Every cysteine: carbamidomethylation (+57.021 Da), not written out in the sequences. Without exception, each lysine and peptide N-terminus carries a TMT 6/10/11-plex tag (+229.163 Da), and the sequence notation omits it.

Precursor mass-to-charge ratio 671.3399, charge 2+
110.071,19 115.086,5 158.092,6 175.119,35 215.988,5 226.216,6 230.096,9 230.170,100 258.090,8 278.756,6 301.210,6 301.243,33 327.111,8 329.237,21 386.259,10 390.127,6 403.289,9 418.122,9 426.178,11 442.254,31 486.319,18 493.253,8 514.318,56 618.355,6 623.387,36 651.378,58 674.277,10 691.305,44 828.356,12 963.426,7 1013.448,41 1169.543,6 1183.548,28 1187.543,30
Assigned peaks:
immonium H	110.071
y1-NH3	158.092
y1	175.119
internal PC-CO	230.096
intact tag	230.170
internal PC	258.090
a1	301.243
b1	329.237
b2	386.259
internal PCC	418.122
a3	486.319
b3	514.318
a4	623.387
b4	651.378
y5-NH3	674.277
y5	691.305
y6	828.356
y8	1013.448
Peptide call: VGQHPCCVR
Confidence: near certain
Matched intensity: 75%
Bonds covered: 5 of 8
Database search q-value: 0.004
From protein: Membrane-associated tyrosine- and threonine-specific cdc2-inhibitory kinase (PKMYT1, Q99640)
Protein positions: 164-172
Observed mass: 1340.665 Da

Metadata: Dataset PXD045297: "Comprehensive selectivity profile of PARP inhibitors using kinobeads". The biological material was derived from Homo sapiens. Kinobeads competition pull-down with PARP inhibitors (olaparib, talazoparib, niraparib) in a lysate mix of human cell lines and placenta, in a 9-point dose-response with TMT quantification. The aim is to find kinase off-targets of each inhibitor. Sample details: material: lysate mix of HEK293, K-562, HepG2 cells and placenta; method: kinobeads pull-down, TMT labelled. Proteolysis: trypsin.